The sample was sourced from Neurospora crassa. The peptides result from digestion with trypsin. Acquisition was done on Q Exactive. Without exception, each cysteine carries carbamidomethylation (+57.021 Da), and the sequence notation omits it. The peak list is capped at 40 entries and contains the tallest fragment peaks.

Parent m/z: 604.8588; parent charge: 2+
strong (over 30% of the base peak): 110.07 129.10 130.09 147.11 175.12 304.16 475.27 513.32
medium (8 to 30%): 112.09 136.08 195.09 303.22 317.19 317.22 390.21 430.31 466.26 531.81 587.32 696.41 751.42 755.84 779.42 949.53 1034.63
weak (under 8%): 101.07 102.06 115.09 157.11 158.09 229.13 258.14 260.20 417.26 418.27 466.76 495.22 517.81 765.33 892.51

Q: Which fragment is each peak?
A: y1 (147.11), y2 (260.20), y3 (317.22), y4 (430.31), y6 (696.41), b4 (513.32), b6 (779.42), b6++ (390.21), b7 (892.51), b8 (949.53), b8++ (475.27), b9++ (531.81), y1-H2O (129.10), y1-NH3 (130.09), y9-H2O++ (517.81), b8-H2O++ (466.26), b8-NH3++ (466.76), int LDHE (495.22), imm E (102.06), imm H (110.07), imm R-NH3 (112.09)

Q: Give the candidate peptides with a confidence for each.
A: {"RKLDHELGIK": "99%"}